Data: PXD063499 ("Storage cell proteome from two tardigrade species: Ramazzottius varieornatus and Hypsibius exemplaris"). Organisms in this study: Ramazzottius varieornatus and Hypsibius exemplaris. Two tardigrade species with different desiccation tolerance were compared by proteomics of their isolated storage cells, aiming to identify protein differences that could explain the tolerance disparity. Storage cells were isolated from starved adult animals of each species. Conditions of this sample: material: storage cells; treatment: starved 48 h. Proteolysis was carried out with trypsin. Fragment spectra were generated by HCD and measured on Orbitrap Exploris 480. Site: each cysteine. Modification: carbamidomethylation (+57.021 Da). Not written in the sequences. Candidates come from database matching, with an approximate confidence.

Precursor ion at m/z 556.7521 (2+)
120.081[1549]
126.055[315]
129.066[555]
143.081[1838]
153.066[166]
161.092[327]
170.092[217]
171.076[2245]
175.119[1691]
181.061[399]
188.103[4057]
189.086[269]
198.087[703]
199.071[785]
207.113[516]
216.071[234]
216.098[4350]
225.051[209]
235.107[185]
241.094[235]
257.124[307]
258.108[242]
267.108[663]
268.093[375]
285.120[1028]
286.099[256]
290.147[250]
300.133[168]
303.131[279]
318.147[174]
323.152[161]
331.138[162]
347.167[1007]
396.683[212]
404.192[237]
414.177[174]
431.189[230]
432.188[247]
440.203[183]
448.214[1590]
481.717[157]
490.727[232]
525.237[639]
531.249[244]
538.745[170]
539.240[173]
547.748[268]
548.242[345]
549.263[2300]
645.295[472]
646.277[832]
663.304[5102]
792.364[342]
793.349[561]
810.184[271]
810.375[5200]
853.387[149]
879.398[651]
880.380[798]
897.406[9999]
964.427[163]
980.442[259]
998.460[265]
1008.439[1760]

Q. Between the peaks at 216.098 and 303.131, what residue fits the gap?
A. Gap 87.033: serine (S), residue mass 87.032.

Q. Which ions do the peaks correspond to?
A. 175.119 = y1, 290.147 = y2, 347.167 = y3, 448.214 = y4, 549.263 = y5, 663.304 = y6, 810.375 = y7, 897.406 = y8, 998.460 = y9, 216.098 = b2, 303.131 = b3, 431.189 = y4-NH3, 531.249 = y5-H2O, 645.295 = y6-H2O, 646.277 = y6-NH3, 323.152 = y6-H2O²⁺, 792.364 = y7-H2O, 793.349 = y7-NH3, 396.683 = y7-H2O²⁺, 879.398 = y8-H2O, 880.380 = y8-NH3, 440.203 = y8-H2O²⁺, 980.442 = y9-H2O, 490.727 = y9-H2O²⁺, 198.087 = b2-H2O, 199.071 = b2-NH3, 285.120 = b3-H2O, 286.099 = b3-NH3, 432.188 = b4-H2O, 188.103 = a2, 547.748 = prec-H2O²⁺, 548.242 = prec-NH3²⁺, 161.092 = internal TS-CO, 171.076 = internal TS-H2O, 189.086 = internal TS, 207.113 = internal SF-CO, 235.107 = internal SF, 120.081 = F immonium

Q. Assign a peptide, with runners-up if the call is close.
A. NTSFNTTGDR [confident, 99%]

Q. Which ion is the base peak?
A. Ion y8 is the peak at m/z 897.406: the last 8 residues (SFNTTGDR), charge 1+.

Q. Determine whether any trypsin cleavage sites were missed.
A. No, none.

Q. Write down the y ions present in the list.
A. y1, y2, y3, y4, y5, y6, y7, y8 and y9.